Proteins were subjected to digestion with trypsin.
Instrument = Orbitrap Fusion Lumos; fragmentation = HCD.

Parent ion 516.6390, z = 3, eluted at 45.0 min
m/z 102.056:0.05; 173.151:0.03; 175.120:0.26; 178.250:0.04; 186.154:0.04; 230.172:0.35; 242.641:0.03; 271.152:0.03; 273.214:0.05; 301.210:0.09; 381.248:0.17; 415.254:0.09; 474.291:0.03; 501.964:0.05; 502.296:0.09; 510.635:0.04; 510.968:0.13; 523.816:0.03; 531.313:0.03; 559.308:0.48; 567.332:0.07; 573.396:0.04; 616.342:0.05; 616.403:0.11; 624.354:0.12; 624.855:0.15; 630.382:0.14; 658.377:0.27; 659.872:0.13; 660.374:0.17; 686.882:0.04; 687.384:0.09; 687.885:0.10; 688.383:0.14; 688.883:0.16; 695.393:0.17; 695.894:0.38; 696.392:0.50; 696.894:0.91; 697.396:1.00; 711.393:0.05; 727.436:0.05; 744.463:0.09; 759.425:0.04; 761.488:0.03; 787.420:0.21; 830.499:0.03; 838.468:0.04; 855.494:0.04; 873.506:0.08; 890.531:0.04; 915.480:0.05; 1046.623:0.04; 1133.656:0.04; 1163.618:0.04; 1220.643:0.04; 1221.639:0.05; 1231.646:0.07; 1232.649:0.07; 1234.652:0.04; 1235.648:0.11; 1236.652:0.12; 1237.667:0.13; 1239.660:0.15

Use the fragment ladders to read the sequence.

Converting the precursor at m/z 516.6390 (3+) to neutral mass gives 1546.895 Da.

Stepping through the y ions from the C-terminus, beginning from water plus a proton (19.018):
y1 175.120: +156.102 = R
y? 761.488: +586.368 = a gap, not read here
y? 890.531: +129.043 = E
y? 1046.623: +156.092 = a gap that could be R, or G + V
y? 1133.656: +87.033 = S
Last y ion to MH+: 414.25 = a gap that could be A + N, or G + Q, after taking off the terminal +229.16

b ions read from the N-terminal end; the starting point is a proton (1.007):
b1 301.210: +300.203 = A with the terminal +229.16
b2 415.254: +114.044 = N
b4 559.308: +144.054 = a gap that could be G + S
b5 658.377: +99.069 = V
b6 787.420: +129.043 = E
b7 915.480: +128.060 = Q
From the end of the b ladder to the whole peptide (MH+, less water): 614.41 = a gap, not read here

Across the two ladders, b 559.308 to the complement of y 1046.623: 57.02 = G
Across the two ladders, b 915.480 to the complement of y 175.120: 458.31 = a gap that could be K(+229.16) + T

Putting the steps together: [+229.1629]-ANSGVEQ<458.31>R. This is not a full sequence.

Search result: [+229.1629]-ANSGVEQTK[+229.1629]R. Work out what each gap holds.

- TK[+229.1629]: calculated 458.306, observed 458.31
Whole peptide: calculated 1546.883 Da, measured 1546.895.

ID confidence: very strong
Marked peaks: 102.056 (imm(E)), 175.120 (y1), 230.172 (cleaved tag), 273.214 (a1), 301.210 (b1), 381.248 (y4²⁺), 415.254 (b2), 474.291 (a3), 510.635 (prec-H2O³⁺), 510.968 (prec-NH3³⁺), 523.816 (y7²⁺), 531.313 (a4), 559.308 (b4), 567.332 (y8²⁺), 616.403 (y3-NH3), 624.354 (y9²⁺), 624.855 (y9²⁺ iso1), 630.382 (a5), 658.377 (b5), 744.463 (y4-NH3), 759.425 (a6), 761.488 (y4), 787.420 (b6), 873.506 (y5-NH3), 890.531 (y5), 915.480 (b7), 1046.623 (y7), 1133.656 (y8)